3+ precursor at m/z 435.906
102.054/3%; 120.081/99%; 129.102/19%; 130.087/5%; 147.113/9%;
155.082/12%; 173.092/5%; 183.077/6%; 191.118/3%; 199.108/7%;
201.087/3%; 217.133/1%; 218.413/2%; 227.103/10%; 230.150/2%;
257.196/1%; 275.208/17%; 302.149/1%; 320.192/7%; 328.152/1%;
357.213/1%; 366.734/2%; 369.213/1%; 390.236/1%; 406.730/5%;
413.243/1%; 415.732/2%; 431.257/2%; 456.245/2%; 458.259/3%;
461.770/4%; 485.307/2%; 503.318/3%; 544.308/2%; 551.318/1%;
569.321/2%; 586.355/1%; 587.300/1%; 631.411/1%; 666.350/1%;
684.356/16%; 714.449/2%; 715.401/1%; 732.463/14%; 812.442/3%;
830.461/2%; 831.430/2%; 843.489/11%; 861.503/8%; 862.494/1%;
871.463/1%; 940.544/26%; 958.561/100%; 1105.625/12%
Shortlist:
1. EAFPETKLDKK | 99%
PTMs: none | Calculated mass: 1304.6976 Da | Share of listed intensity explained: 89% | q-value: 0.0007 | Residues whose order the peaks leave open: E1-A2
Assignments: 102.05: a1, 120.08: F immonium, 129.10: y1-H2O, 130.09: y1-NH3, 147.11: y1, 173.09: a2, 183.08: b2-H2O, 199.11: internal PE-CO, 201.09: b2, 227.10: internal PE, 230.15: internal TK, 257.20: y2-H2O, 275.21: y2, 320.19: y8^3+, 328.15: internal PET, 357.21: internal KLD, 366.73: y6^2+, 369.21: y9^3+, 390.24: y3, 431.26: y7^2+, 456.25: internal PETK, 458.26: internal TKLD, 485.31: y4-H2O, 503.32: y4, 544.31: y9-H2O^2+, 631.41: y5, 684.36: internal PETKLD, 714.45: y6-H2O, 732.46: y6, 843.49: y7-H2O, 861.50: y7, 940.54: y8-H2O, 958.56: y8, 1105.63: y9

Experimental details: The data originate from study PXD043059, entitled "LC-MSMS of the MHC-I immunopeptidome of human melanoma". Source organism: Homo sapiens. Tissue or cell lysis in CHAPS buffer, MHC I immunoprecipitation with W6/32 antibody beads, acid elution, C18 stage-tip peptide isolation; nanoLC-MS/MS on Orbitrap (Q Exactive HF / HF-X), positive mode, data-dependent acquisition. Sample details: extract: MHC class I immunoprecipitated peptides. The peptides under study were measured in the absence of a protease digestion step.